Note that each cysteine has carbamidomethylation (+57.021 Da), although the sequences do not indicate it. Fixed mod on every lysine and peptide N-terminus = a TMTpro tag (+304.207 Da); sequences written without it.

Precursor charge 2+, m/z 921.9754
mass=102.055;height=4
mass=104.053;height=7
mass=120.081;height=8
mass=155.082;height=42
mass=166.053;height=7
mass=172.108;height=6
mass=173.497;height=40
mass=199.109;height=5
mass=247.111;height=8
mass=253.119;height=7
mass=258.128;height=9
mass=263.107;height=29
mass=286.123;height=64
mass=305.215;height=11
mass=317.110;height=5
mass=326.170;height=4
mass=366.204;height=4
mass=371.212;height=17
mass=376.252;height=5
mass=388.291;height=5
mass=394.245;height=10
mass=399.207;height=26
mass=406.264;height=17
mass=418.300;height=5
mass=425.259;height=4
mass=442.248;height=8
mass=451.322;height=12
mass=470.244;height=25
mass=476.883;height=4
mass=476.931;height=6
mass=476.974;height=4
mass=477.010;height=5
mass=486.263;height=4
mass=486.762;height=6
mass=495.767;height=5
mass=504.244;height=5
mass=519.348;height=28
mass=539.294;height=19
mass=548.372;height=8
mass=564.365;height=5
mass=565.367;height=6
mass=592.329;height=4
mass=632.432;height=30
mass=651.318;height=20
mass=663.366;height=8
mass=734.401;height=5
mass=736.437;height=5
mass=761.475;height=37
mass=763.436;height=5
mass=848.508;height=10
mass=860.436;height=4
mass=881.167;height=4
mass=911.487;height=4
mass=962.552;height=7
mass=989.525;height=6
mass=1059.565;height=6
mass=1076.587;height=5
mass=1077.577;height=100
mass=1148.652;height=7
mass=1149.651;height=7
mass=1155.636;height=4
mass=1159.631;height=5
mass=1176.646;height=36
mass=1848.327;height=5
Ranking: {"TILESNDVPGM[Oxidation]LAY": "more likely than not, 70%", "TILESNDVP[Oxidation]GMLAY": "less likely, 25%"}
Source protein: 26S proteasome non-ATPase regulatory subunit 1 (Psmd1, Q3TXS7)
Location: 166-179
Species: Mus musculus
Measured neutral mass: 1841.936 Da
Peak annotations for the first candidate:
253.119: y2
366.204: y3
406.264: b1
519.348: b2
632.432: b3
761.475: b4
848.508: b5
962.552: b6
1077.577: b7
1176.646: b8
1059.565: b7-18
1159.631: b8-17
1148.652: a8
317.110: SND internal
102.055: imm(E)
104.053: imm(M)
305.215: cleaved tag
1149.651: a8 iso1

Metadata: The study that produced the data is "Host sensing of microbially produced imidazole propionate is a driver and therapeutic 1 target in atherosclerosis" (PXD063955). The material is from Mus musculus. Digestion was done with trypsin. Data were collected with HCD fragmentation on Orbitrap Fusion.